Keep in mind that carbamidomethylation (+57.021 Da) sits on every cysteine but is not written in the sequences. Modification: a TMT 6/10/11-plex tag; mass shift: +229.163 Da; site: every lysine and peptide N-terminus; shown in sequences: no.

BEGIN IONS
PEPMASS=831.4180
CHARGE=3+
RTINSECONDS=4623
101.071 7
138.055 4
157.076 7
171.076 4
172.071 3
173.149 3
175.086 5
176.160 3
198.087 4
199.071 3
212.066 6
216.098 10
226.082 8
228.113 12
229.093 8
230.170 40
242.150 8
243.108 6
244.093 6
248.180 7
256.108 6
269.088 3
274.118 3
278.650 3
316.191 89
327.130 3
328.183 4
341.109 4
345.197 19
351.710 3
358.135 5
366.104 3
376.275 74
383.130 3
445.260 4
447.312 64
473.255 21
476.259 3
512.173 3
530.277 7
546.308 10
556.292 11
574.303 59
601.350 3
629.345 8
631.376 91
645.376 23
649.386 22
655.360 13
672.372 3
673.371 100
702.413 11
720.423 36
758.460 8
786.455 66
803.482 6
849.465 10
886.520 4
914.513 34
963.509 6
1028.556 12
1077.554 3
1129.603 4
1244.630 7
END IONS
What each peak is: 101.071 (imm Q), 172.071 (internal GN), 198.087 (internal NT-H2O), 216.098 (internal NT), 226.082 (internal NE-H2O), 229.093 (internal NN), 230.170 (tag ion), 242.150 (internal IQ), 243.108 (internal QN), 244.093 (internal NE), 274.118 (internal AW[Oxidation]), 345.197 (b_1), 358.135 (internal NNE), 376.275 (y_1), 445.260 (a_2), 447.312 (y_2), 473.255 (b_2), 530.277 (y_7-H2O^2), 546.308 (a_3), 556.292 (b_3-H2O), 574.303 (b_3), 631.376 (y_3-H2O), 645.376 (a_4), 649.386 (y_3), 655.360 (b_4-H2O), 673.371 (b_4), 702.413 (y_4-H2O), 720.423 (y_4), 758.460 (a_5), 786.455 (b_5), 849.465 (y_5), 886.520 (a_6), 914.513 (b_6), 963.509 (y_6), 1028.556 (b_7), 1077.554 (y_7), 1129.603 (b_8), 1244.630 (b_9)
Peptide: DQTVIQNTDGNNNEAW[Oxidation]AK (strong)
Modified residues: oxidation on W16
Elemental formula: C99[13C]8H168N28[15N]2O38
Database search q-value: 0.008
Source protein: Serotransferrin (TF, Q29443)
Residues: 561-578

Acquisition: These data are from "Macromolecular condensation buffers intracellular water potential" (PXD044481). The biological source of the sample is Mus musculus. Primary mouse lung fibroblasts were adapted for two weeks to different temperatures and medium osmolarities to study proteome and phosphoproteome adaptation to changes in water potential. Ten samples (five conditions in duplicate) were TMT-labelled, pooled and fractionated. Experimental condition: material: primary lung fibroblasts; tmt channels: control, hypoosmotic, hyperosmotic, low temperature, high temperature (duplicates) mixed in one run. Protease: trypsin. The measurements used Q Exactive as the mass spectrometer and HCD for fragmentation.